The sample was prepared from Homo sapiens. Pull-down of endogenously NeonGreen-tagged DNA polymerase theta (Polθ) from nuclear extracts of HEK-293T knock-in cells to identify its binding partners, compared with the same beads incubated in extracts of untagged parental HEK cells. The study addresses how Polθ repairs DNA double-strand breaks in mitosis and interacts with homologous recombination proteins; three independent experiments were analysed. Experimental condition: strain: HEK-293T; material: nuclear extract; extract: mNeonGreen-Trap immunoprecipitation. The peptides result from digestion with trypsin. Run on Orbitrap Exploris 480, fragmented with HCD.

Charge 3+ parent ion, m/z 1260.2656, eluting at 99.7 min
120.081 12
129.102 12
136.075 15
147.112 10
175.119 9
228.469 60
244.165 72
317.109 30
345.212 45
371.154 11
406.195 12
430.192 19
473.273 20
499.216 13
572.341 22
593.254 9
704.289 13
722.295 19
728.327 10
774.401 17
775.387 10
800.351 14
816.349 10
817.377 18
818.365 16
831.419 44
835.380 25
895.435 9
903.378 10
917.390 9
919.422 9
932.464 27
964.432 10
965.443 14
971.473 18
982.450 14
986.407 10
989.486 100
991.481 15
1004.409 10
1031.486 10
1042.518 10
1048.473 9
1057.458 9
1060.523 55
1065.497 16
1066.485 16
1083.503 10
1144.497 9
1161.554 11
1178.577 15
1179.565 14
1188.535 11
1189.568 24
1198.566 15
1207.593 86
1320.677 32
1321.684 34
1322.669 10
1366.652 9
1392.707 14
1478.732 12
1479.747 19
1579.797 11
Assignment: SNDLYELFTLTSPDASQSTETSAIFAGTGSDVQTPK - high
PTMs: none; Chemical formula: C163H252N40O63; Monoisotopic mass: 3777.7745 Da; Error: +0.1 ppm; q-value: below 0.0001; From protein: DNA excision repair protein ERCC-6 (ERCC6, Q03468); Protein positions: 998-1033
Peak labels: 147.112 y1 | 244.165 y2 | 345.212 y3 | 473.273 y4 | 572.341 y5 | 774.401 y7 | 831.419 y8 | 932.464 y9 | 989.486 y10 | 1060.523 y11 | 1207.593 y12 | 1320.677 y13 | 1478.732 y15 | 1579.797 y16 | 317.109 b3 | 430.192 b4 | 593.254 b5 | 722.295 b6 | 835.380 b7 | 982.450 b8 | 1083.503 b9 | 129.102 y1-H2O | 971.473 y10-H2O | 1042.518 y11-H2O | 704.289 b6-H2O | 817.377 b7-H2O | 818.365 b7-NH3 | 964.432 b8-H2O | 1065.497 b9-H2O | 1178.577 b10-H2O | 1179.565 b10-NH3 | 1366.652 b12-H2O | 371.154 internal-SPDA | 406.195 internal-LYE | 499.216 internal-PDASQ | 120.081 imm. F | 136.075 imm. Y | 1321.684 y13+i | 1479.747 y15+i